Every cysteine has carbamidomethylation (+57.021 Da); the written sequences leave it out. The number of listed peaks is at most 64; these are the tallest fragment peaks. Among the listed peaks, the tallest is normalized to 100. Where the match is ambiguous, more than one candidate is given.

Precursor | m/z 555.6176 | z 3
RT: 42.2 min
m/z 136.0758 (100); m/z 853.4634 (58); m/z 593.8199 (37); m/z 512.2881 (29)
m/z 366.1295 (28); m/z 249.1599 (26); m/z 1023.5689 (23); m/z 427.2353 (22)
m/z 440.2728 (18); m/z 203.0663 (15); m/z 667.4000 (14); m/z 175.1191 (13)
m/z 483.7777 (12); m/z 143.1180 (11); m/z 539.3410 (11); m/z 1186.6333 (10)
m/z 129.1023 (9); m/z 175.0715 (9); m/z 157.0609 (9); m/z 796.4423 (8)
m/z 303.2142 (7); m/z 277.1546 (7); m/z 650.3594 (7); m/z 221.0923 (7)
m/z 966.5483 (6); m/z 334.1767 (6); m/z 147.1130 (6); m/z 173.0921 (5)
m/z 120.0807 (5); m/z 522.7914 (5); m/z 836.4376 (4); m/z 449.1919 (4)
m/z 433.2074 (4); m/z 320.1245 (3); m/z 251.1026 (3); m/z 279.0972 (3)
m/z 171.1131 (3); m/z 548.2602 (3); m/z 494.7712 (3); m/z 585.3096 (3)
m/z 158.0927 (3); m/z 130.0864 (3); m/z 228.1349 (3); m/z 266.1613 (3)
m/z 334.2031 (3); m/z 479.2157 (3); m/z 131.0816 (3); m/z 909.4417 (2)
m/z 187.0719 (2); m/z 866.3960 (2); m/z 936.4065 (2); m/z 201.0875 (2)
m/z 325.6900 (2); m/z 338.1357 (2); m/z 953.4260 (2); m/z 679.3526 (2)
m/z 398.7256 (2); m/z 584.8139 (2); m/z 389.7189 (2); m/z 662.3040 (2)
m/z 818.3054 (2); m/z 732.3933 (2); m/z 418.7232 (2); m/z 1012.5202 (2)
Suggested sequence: SDYIYGIGEQVHKR
Conf.: 0.99
Modifications: none
Molecular formula: C74H113N21O23
Calculated monoisotopic mass: 1663.8318 Da
Error: -0.5 ppm
Source protein: Sucrase-isomaltase, intestinal (SI, P14410)
Precursor neutral mass: 1663.831 Da
Fragment annotation: Y immonium 136.08, y7 853.46, y10++ 593.82, y9++ 512.29, b3 366.13, internal-YI-CO 249.16, y9 1023.57, y7++ 427.24, y3 440.27, b2 203.07, y5 667.40, y1 175.12, y8++ 483.78, internal-GI-CO 143.12, y4 539.34, y10 1186.63, a2 175.07, y6 796.44, y2 303.21, internal-YI 277.15, y11++ 650.36, internal-YG 221.09, y8 966.55, internal-IYG 334.18, y7-NH3 836.44, internal-DY-CO 251.10, internal-DY 279.10, internal-GI 171.11, y10-NH3++ 585.31, y1-NH3 158.09, internal-QV 228.13, internal-HK 266.16, y5++ 334.20, b4 479.22, internal-GE 187.07, y5-NH3++ 325.69, a3 338.14, y6++ 398.73, y10-H2O++ 584.81, y6-H2O++ 389.72, y7-NH3++ 418.72

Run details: The analysed material came from Homo sapiens. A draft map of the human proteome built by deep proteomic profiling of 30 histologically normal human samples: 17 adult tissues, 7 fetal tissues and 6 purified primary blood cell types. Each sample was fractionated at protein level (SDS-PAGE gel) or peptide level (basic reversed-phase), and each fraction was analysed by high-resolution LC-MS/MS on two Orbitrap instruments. Sample details: clinical group: histologically normal; time: fetal; material: gut; extract: basic reversed-phase peptide fractionation; method: basic reversed-phase fractionation, LTQ Orbitrap Elite; fraction: 08. Note that fragmentation was by HCD.